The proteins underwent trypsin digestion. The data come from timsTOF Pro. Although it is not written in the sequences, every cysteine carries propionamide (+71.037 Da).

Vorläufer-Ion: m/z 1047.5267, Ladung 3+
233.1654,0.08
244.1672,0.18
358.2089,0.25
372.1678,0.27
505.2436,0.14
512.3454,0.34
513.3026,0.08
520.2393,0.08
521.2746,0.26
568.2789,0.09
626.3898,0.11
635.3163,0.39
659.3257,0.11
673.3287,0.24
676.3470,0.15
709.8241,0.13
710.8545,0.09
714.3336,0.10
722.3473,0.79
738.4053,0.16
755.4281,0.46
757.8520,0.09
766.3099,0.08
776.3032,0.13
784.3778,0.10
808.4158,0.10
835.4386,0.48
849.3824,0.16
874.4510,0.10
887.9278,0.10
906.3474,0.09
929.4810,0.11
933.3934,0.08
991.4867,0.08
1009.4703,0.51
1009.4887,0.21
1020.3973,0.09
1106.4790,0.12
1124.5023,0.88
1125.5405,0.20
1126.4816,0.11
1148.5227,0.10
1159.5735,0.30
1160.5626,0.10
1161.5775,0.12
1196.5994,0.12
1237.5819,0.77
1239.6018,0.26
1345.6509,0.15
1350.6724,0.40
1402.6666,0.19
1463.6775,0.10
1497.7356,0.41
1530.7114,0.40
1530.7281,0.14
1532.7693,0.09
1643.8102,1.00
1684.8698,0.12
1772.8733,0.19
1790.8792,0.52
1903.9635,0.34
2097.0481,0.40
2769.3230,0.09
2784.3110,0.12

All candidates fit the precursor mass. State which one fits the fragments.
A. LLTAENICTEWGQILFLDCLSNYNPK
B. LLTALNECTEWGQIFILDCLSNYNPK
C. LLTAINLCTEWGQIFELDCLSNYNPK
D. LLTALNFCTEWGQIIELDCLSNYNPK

The answer is B, LLTALNECTEWGQIFILDCLSNYNPK.

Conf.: confident
Peak assignments: 244.1672 = y2, 358.2089 = y3, 521.2746 = y4, 635.3163 = y5, 722.3473 = y6, 835.4386 = y7, 1009.4703 = y8, 505.2436 = y8++, 1124.5023 = y9, 1237.5819 = y10, 1350.6724 = y11, 1497.7356 = y12, 991.4867 = y16++, 512.3454 = b5, 626.3898 = b6, 755.4281 = b7, 929.4810 = b8, 1159.5735 = b10, 1345.6509 = b11, 1402.6666 = b12, 1530.7281 = b13, 1643.8102 = b14, 1790.8792 = b15, 1903.9635 = b16, 1106.4790 = y9-H2O, 738.4053 = b7-NH3, 1772.8733 = b15-H2O, 372.1678 = WGQ internal